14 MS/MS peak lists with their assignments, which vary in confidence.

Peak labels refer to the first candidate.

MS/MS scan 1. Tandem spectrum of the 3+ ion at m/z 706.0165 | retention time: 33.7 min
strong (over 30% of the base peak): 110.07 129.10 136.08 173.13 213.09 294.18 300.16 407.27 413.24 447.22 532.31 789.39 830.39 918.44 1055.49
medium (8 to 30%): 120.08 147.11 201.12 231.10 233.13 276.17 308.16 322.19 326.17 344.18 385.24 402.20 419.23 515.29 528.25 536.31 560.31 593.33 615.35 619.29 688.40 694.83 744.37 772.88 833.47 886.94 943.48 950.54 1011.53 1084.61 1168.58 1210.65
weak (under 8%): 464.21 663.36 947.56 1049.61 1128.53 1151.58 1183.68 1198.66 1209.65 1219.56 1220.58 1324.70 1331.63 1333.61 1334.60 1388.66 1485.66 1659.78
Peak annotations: 110.07: imm. H, 136.08: imm. Y, 213.09: b2-H2O, 231.10: b2, 300.16: internal EGL, 326.17: b3-H2O, 344.18: b3, 528.25: y9^2, 619.29: y5, 694.83: y12^2, 744.37: y13^2, 772.88: y14^2, 789.39: y7, 830.39: y15^2, 886.94: y16^2, 918.44: y8, 943.48: y17^2, 1055.49: y9, 1168.58: y10, 1331.63: y11, 1388.66: y12, 1659.78: y15
Putative IDs: {"ETLLN[Deamidated]GVGYLHEGLSPMER": "near certain, 99%"}
Species: Homo sapiens; Observed mass: 2115.028 Da

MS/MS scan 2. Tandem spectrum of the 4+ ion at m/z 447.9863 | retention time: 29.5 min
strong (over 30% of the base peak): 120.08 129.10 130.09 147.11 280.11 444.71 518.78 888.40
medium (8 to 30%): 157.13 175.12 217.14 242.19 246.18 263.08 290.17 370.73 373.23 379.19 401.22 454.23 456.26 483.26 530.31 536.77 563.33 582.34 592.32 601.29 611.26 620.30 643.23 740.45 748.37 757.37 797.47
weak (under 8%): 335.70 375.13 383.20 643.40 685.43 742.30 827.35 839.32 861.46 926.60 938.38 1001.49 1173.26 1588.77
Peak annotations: 129.10: y1-H2O, 130.09: y1-NH3, 147.11: y1, 242.19: b2, 246.18: y2, 373.23: b3, 375.13: internal DC[Carbamidomethyl]V, 379.19: y6^2, 444.71: y7^2, 536.77: y9^2, 601.29: y10^2, 620.30: y5, 757.37: y6, 888.40: y7, 1001.49: y8
Putative IDs: {"LKMLTEAIMHDC[Carbamidomethyl]VVK at M+1": "near certain, 99%"}
Observed mass: 1787.916 Da (M+1 peak)

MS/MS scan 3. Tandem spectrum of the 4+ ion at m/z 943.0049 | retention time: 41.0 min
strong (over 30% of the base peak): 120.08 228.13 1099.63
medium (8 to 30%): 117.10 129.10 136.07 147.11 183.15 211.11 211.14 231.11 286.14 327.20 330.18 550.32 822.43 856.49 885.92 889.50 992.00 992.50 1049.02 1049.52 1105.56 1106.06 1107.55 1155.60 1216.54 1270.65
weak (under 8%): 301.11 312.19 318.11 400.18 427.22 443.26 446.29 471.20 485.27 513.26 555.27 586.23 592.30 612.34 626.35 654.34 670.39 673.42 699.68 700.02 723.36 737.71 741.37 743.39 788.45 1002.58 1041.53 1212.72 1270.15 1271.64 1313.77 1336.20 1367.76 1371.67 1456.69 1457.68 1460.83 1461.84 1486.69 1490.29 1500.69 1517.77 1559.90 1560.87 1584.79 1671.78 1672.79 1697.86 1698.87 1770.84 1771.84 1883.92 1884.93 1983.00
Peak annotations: 120.08: imm. F, 129.10: y1-H2O, 147.11: y1, 183.15: internal LP-CO, 211.11: b2-NH3, 211.14: internal LP, 228.13: b2, 286.14: internal LN[Deamidated]G, 301.11: internal N[Deamidated]GQ, 312.19: internal TLP, 327.20: b3, 400.18: internal N[Deamidated]GQV, 427.22: internal PLTD, 446.29: y4, 471.20: internal PNMQ, 550.32: y10^2, 555.27: internal PLTDQ, 586.23: internal PNMQD, 654.34: internal PLTDQV, 673.42: y6, 699.68: b18^3, 700.02: b18^3+i, 788.45: y7, 889.50: y8, 1002.58: y9, 1049.02: b18^2, 1049.52: b18^2+i, 1099.63: y10, 1105.56: b19^2, 1106.06: b19^2+i, 1212.72: y11, 1270.15: b22-H2O^2, 1270.65: b22-NH3^2, 1313.77: y12, 1456.69: b12, 1457.68: b12+i, 1460.83: y13, 1461.84: y13+i, 1559.90: y14, 1584.79: b13, 1697.86: b14, 1698.87: b14+i
Putative IDs: {"VQVPNMQDKTEWKLN[Deamidated]GQVLVFTLPLTDQVSVIK": "very likely, 85%", "something unlisted": "long shot, 15%"}
Species: Homo sapiens; Observed mass: 3767.990 Da

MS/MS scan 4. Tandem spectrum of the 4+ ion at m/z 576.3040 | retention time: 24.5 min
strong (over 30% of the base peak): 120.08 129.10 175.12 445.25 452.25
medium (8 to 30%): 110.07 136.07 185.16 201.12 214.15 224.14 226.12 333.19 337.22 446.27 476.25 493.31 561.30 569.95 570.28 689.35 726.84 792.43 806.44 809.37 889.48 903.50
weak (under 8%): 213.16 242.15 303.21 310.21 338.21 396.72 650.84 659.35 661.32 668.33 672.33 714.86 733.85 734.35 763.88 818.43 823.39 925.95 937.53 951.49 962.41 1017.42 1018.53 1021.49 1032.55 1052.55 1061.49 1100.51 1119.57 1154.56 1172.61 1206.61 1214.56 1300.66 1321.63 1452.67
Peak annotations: 175.12: y1, 201.12: b2, 333.19: y3, 446.27: y4, 561.30: y5, 650.84: b11^2, 672.33: y6-NH3, 689.35: y6, 714.86: b12^2, 1172.61: b10, 1300.66: b11
Putative IDs: {"LSKLTKEDEQQQALQDIASR at M+1": "very likely, 90%"}
Species: Homo sapiens; Observed mass: 2301.187 Da (M+1 peak)

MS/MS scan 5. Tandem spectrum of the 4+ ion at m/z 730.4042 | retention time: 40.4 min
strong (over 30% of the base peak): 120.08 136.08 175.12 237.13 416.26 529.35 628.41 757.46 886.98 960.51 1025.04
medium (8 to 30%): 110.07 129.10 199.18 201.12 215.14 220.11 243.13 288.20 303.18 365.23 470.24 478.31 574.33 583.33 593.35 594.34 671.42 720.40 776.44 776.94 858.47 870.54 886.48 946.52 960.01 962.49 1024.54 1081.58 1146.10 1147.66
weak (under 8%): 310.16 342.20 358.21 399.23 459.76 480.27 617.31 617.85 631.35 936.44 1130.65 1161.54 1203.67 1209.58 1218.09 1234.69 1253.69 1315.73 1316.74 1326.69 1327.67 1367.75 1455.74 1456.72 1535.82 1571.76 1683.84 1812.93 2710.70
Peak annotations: 110.07: imm. H, 120.08: imm. F, 136.08: imm. Y, 175.12: y1, 215.14: internal EL-CO, 237.13: b2, 243.13: internal EL, 303.18: y2, 342.20: internal DII, 365.23: b3, 399.23: y3-NH3, 416.26: y3, 459.76: b8^2, 478.31: b4, 480.27: b13^3, 529.35: y4, 594.34: b11^2, 628.41: y5, 757.46: y6, 776.44: b14^2, 776.94: b14^2+i, 870.54: y7, 886.48: b16^2, 886.98: b16^2+i, 960.01: b17^2, 960.51: b17^2+i, 1024.54: b18^2, 1025.04: b18^2+i, 1130.65: b10, 1203.67: y10
Putative IDs: {"VHKIDPDIIVGHNIYGFELEVLLQR at M+1": "likely, 65%", "VHKIDPDIIVGHN[Deamidated]IYGFELEVLLQR": "long shot, 30%"}
Species: Homo sapiens; Observed mass: 2917.588 Da (M+1 peak)

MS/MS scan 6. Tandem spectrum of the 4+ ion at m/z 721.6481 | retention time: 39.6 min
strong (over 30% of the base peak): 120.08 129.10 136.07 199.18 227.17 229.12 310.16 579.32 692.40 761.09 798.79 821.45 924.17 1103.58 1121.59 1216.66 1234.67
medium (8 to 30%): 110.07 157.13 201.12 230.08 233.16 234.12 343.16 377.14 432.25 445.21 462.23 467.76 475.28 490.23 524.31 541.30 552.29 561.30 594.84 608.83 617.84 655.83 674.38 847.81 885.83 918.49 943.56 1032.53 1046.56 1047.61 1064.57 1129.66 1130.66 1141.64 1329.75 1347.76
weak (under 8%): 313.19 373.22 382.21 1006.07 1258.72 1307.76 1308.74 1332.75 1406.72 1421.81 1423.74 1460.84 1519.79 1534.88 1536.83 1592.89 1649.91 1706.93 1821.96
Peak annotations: 120.08: imm. F, 199.18: internal LI-CO, 201.12: a2, 227.17: internal LI, 229.12: b2, 230.08: internal DN, 343.16: b3, 377.14: internal DNF, 432.25: y4, 462.23: a4, 475.28: y8^2, 490.23: b4, 552.29: y10-H2O^2, 561.30: y10^2, 579.32: y5, 608.83: y11-H2O^2, 617.84: y11^2, 674.38: y12^2, 692.40: y6, 761.09: y18^3, 798.79: y19^3, 821.45: y7, 847.81: y20^3, 885.83: y21^3, 924.17: y22^3, 1006.07: y16^2, 1046.56: y9-H2O, 1064.57: y9, 1103.58: y10-H2O, 1121.59: y10, 1216.66: y11-H2O, 1234.67: y11, 1329.75: y12-H2O, 1347.76: y12, 1406.72: b10-NH3, 1423.74: b10, 1460.84: y13, 1519.79: b11-NH3, 1536.83: b11, 1649.91: b12
Putative IDs: {"LDNFINRPVK[Biotin]LIIGDKEIFGISR": "very likely, 85%", "something unlisted": "long shot, 15%"}
Species: Escherichia coli; Observed mass: 2882.563 Da

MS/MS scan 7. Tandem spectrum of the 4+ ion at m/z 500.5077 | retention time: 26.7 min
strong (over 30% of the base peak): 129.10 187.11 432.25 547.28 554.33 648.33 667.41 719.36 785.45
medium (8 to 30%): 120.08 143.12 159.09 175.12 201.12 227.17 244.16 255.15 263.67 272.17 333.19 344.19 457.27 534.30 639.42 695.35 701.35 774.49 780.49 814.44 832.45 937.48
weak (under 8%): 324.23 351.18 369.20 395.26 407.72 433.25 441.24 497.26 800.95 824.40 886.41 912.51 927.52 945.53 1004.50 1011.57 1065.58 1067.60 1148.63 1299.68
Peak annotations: 120.08: imm. F, 159.09: imm. W, 175.12: y1, 272.17: a2, 369.20: y3, 497.26: y4, 695.35: y6, 824.40: y7, 937.48: y8, 1065.58: y9, 1299.68: y11
Putative IDs: {"WLSSQPSFKLEPTQGHR at M+1": "very likely, 85%", "something unlisted": "long shot, 15%"}
Species: Homo sapiens; Observed mass: 1998.002 Da (M+1 peak)

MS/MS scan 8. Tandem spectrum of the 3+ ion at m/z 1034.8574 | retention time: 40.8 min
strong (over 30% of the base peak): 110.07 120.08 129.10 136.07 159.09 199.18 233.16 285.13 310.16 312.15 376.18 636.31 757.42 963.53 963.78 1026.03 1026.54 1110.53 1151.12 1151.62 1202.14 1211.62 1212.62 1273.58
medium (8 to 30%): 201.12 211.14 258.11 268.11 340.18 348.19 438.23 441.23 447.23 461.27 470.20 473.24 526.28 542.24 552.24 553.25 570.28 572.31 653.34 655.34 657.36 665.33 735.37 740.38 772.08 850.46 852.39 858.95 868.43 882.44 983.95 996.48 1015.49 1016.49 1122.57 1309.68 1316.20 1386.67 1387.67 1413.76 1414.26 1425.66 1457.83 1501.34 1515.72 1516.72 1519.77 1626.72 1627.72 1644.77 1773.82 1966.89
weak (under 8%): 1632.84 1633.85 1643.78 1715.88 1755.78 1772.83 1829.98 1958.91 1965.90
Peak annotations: 120.08: imm. F, 136.07: imm. Y, 159.09: imm. W, 233.16: a2, 348.19: a3, 376.18: b3, 473.24: y4, 636.31: y5, 735.37: y6, 882.44: y7, 996.48: y8, 1110.53: y9, 1273.58: y10, 1386.67: y11, 1387.67: y11+i, 1515.72: y12, 1516.72: y12+i, 1643.78: y13, 1644.77: y13+i, 1715.88: b14, 1755.78: y14-NH3, 1772.83: y14, 1958.91: y15
Putative IDs: {"IFDIKDGKLLWEQELYNNFVYNSPR at M+1": "likely, 75%", "IFDIKDGKLLWEQ[Deamidated]ELYNNFVYNSPR": "long shot, 20%"}
Species: Homo sapiens; Observed mass: 3101.550 Da (M+1 peak)

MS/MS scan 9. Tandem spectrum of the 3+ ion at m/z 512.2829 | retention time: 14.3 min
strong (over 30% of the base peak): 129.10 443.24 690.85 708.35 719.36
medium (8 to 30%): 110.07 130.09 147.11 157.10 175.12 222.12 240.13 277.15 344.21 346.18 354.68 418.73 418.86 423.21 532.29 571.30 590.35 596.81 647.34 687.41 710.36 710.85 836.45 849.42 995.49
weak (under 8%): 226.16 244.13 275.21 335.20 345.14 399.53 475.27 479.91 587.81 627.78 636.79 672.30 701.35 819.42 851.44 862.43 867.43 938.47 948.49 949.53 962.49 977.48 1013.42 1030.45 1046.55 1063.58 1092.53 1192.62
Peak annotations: 175.12: y1, 354.68: y5^2, 418.73: y6^2, 475.27: y7^2, 587.81: y9-NH3^2, 708.35: y5, 819.42: y6-NH3, 836.45: y6, 949.53: y7
Putative IDs: {"DAREILKQIEYR at M+1": "toss-up, 55%", "something unlisted": "toss-up, 45%"}
Observed mass: 1533.827 Da (M+1 peak)

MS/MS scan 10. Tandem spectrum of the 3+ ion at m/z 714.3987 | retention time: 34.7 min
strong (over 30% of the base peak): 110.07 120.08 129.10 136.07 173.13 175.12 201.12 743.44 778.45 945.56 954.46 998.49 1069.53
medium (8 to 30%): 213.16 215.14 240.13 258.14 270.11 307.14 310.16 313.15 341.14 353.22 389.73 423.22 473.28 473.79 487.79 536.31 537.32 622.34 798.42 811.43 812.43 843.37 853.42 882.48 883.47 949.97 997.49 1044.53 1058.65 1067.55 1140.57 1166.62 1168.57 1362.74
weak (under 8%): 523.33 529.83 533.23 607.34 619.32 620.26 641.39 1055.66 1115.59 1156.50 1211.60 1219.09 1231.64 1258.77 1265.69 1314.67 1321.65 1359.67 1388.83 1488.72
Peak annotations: 110.07: imm. H, 120.08: imm. F, 175.12: y1, 389.73: b7^2, 487.79: b9^2, 537.32: b10^2, 619.32: y5, 641.39: b6, 778.45: b7, 798.42: y14-NH3^2, 853.42: y7, 954.46: y8, 1067.55: y9, 1166.62: y10, 1265.69: y11, 1362.74: y12
Putative IDs: {"KGTLQIHPVVITSFEIAMR at M+1": "near certain, 99%"}
Species: Homo sapiens; Observed mass: 2140.174 Da (M+1 peak)

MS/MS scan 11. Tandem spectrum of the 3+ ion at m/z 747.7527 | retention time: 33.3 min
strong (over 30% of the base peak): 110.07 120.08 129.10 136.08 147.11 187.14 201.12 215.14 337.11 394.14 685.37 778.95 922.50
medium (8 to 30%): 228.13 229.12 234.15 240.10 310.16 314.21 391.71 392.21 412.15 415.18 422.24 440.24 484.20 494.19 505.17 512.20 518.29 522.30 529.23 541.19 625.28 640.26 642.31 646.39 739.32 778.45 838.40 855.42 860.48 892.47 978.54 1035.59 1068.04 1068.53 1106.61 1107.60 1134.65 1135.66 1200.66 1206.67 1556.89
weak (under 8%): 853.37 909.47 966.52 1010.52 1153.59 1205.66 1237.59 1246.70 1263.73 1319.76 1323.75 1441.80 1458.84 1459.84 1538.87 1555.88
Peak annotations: 110.07: imm. H, 120.08: imm. F, 129.10: y1-H2O, 136.08: imm. Y, 147.11: y1, 187.14: a2, 201.12: internal LS, 215.14: b2, 228.13: internal VQ, 234.15: y2, 314.21: b3, 391.71: b7^2, 392.21: b7^2+i, 422.24: internal PPVQ, 440.24: b8^2, 518.29: y5, 522.30: b5, 646.39: y6, 685.37: b6, 778.45: y14^2, 922.50: y8, 978.54: b9, 1035.59: y9, 1106.61: b10, 1107.60: b10+i, 1134.65: y10, 1135.66: y10+i, 1205.66: b11, 1206.67: b11+i, 1441.80: y13-NH3, 1458.84: y13, 1459.84: y13+i, 1538.87: y14-NH3, 1555.88: y14, 1556.89: y14+i
Putative IDs: {"TLVAHYPPVQVLFEKGNLSK at M+1": "near certain, 99%"}
Species: Homo sapiens; Observed mass: 2240.236 Da (M+1 peak)

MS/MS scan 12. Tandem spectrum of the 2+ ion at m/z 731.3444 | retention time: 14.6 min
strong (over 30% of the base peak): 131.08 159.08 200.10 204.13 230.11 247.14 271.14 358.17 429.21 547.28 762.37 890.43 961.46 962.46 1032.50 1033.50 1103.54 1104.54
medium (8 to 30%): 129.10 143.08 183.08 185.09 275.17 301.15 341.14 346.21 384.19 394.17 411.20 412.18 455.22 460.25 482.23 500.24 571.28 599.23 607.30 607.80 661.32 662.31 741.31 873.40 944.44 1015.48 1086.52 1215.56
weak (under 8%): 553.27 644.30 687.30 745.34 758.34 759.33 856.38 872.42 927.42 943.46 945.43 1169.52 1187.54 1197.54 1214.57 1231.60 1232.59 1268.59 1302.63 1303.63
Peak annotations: 129.10: y1-H2O, 131.08: a2, 143.08: internal AA, 159.08: b2, 200.10: internal AQ, 204.13: y2, 230.11: b3, 271.14: internal AAQ, 275.17: y3, 301.15: internal AQT, 341.14: b4-NH3, 346.21: y4, 358.17: b4, 411.20: b5-H2O, 412.18: b5-NH3, 429.21: b5, 460.25: y5, 482.23: b6-H2O, 500.24: b6, 547.28: y6, 553.27: b7-H2O, 571.28: b7, 607.30: y13-H2O^2, 607.80: y13-H2O^2+i, 644.30: y7-NH3, 661.32: y7, 745.34: y8-NH3, 762.37: y8, 872.42: y9-H2O, 873.40: y9-NH3, 890.43: y9, 943.46: y10-H2O, 944.44: y10-NH3, 961.46: y10, 962.46: y10+i, 1015.48: y11-NH3, 1032.50: y11, 1033.50: y11+i, 1086.52: y12-NH3, 1103.54: y12, 1104.54: y12+i, 1169.52: b13-NH3, 1214.57: y13-NH3, 1231.60: y13, 1232.59: y13+i, 1302.63: y14, 1303.63: y14+i
Putative IDs: {"SAAQAAAQTNSNAAGK at M+1": "very likely, 90%"}
Species: Homo sapiens; Observed mass: 1460.674 Da (M+1 peak)

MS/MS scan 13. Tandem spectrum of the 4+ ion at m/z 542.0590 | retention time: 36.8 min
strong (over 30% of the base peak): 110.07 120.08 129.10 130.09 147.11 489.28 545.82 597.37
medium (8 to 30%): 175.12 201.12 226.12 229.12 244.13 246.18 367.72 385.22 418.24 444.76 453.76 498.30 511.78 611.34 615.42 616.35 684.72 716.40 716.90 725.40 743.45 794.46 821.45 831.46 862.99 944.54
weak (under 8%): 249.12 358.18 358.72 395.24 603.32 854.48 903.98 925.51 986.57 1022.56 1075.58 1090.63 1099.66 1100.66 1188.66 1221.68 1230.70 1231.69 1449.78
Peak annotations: 110.07: imm. H, 129.10: y1-H2O, 130.09: y1-NH3, 147.11: y1, 201.12: internal LD-CO, 229.12: internal LD, 244.13: internal DK, 246.18: y2, 358.72: y6^2, 367.72: b6^2, 385.22: b3, 418.24: b7^2, 444.76: b8-H2O^2, 453.76: b8^2, 489.28: b9^2, 498.30: b4, 545.82: b10^2, 597.37: b5, 611.34: b11^2, 716.40: y13^2, 725.40: b13^2, 831.46: y7, 903.98: b16^2, 944.54: y8, 1075.58: y9, 1090.63: b10, 1188.66: y10, 1221.68: b11, 1449.78: b13
Putative IDs: {"RLDLVHTAALMLDKNN[Deamidated]LVK": "toss-up, 55%", "RLDLVHTAALMLDKN[Deamidated]NLVK": "toss-up, 45%"}
Species: Homo sapiens; Observed mass: 2164.207 Da

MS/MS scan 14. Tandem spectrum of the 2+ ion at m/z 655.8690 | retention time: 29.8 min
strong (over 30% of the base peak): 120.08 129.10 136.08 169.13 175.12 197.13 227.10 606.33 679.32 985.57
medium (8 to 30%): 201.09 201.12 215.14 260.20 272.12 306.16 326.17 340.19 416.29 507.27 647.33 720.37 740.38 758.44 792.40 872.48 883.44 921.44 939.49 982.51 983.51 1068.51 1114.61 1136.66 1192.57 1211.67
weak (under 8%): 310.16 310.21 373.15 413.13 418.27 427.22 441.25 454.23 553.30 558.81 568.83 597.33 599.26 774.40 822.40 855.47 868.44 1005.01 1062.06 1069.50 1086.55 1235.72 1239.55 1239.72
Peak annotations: 129.10: y1-H2O, 169.13: a2, 197.13: b2, 260.20: y2, 272.12: internal N[Deamidated]GV, 326.17: b3, 340.19: internal PEL, 416.29: y4, 454.23: internal PELN, 553.30: b5, 597.33: y11-H2O^2, 606.33: y11^2, 758.44: y7, 872.48: y8, 985.57: y9, 1114.61: y10, 1211.67: y11
Putative IDs: {"VPELNVQN[Deamidated]GVLK": "very likely, 95%", "VPELNVQ[Deamidated]NGVLK": "long shot, 5%"}
Species: Homo sapiens; Observed mass: 1309.723 Da

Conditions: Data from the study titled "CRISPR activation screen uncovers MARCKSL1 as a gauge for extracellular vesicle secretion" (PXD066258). Source organism: Homo sapiens. The study asks how cells balance plasma membrane budding and late endosome fusion in extracellular vesicle release, following up a CRISPRa screen that identified MARCKSL1 as a regulator of CD63 surface display. These runs are gel bands from TurboID proximity biotinylation pull-downs used to find MARCKSL1 interaction partners in human cells. TurboID streptavidin pull-down gel bands; reduction, alkylation, in-gel trypsin digestion. The protease here was trypsin. Fragmentation: HCD.